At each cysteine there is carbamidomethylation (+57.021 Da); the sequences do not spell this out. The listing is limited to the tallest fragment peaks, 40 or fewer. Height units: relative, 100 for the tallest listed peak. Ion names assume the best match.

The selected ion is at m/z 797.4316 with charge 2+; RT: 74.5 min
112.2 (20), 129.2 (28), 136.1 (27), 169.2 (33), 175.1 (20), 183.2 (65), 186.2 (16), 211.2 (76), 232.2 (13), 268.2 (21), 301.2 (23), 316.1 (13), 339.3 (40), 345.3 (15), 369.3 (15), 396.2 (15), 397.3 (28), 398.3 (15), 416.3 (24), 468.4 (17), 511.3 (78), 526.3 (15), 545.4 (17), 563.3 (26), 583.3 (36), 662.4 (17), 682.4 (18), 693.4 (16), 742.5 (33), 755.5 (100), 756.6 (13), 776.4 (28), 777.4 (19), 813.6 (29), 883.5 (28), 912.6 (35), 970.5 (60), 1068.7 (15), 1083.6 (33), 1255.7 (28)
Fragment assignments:
- y1+, 175.1
- y2+, 232.2
- y3+, 345.3
- y4+, 416.3
- y5+, 545.4
- y7+, 755.5
- y8+, 883.5
- y9+, 970.5
- y10+, 1083.6
- y12+, 1255.7
- b2+, 211.2
- b3+, 339.3
- b4+, 396.2
- b5+, 511.3
- y7-H2O++, 369.3
- b7-H2O+, 693.4
- a1+, 112.2
- a2+, 183.2
- y7+ M+1, 756.6
Candidates, best first:
#1 [Delta:H(2)C(2)]-IAQGDLSQPIEALGR | fairly high, 90%
PTMs: an acetaldehyde adduct on the N-terminus | Matched intensity: 58% | Backbone bonds with an ion: 12 of 14 | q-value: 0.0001 | Neutral mass: 1592.849 Da

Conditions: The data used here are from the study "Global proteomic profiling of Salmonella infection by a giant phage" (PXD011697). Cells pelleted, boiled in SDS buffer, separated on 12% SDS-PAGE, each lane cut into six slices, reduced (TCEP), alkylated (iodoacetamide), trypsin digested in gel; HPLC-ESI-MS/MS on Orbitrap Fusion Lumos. Conditions of this sample: organism: Salmonella enterica serovar Typhimurium; material: cells; medium: M9CA medium with glucose. Protein digestion was performed with trypsin. Instrument for these spectra: Orbitrap Fusion Lumos. Expect fragment mass errors of up to 0.5 m/z.